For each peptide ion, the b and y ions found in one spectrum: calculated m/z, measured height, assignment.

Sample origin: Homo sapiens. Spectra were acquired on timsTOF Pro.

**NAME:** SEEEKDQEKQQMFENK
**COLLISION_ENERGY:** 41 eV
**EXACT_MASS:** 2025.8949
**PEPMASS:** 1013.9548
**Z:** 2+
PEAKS
217.08[9628] (b2)
390.20[2037] (y3)
475.17[1852] (b4)
603.26[4628] (b5)
668.31[9257] (y5)
718.29[5000] (b6)
796.37[7963] (y6)
846.35[2037] (b7)
924.42[1852] (y7)
975.39[4443] (b8)
1052.52[9999] (y8)
1103.49[4074] (b9)
1181.56[5000] (y9)
1231.54[3889] (b10)
END

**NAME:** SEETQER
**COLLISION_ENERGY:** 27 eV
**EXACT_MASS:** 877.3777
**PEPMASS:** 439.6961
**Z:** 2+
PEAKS
217.08[2049] (b2)
304.16[1678] (y2)
346.12[1235] (b3)
432.22[1284] (y3)
533.27[6889] (y4)
662.31[9999] (y5)
791.35[1111] (y6)
END

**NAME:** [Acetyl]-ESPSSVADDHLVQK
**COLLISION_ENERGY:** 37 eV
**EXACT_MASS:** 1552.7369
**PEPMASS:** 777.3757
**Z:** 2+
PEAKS
259.09[5683] (b2)
275.17[9999] (y2)
374.24[7045] (y3)
487.32[2727] (y4)
624.38[5566] (y5)
930.37[7612] (b9)
1067.43[6137] (b10)
1180.51[1136] (b11)
1279.58[2386] (b12)
1407.64[7270] (b13)
END

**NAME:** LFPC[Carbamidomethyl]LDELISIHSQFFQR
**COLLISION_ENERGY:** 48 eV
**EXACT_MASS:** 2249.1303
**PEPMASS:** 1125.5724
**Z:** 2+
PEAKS
261.16[5126] (b2)
303.18[9999] (y2)
450.25[7690] (y3)
597.31[3205] (y4)
631.33[6152] (b5)
725.37[2949] (y5)
746.35[3589] (b6)
812.40[2820] (y6)
875.40[4614] (b7)
949.46[5639] (y7)
988.48[4357] (b8)
1101.56[5126] (b9)
1149.58[3845] (y9)
1262.66[8202] (y10)
1301.68[1410] (b11)
END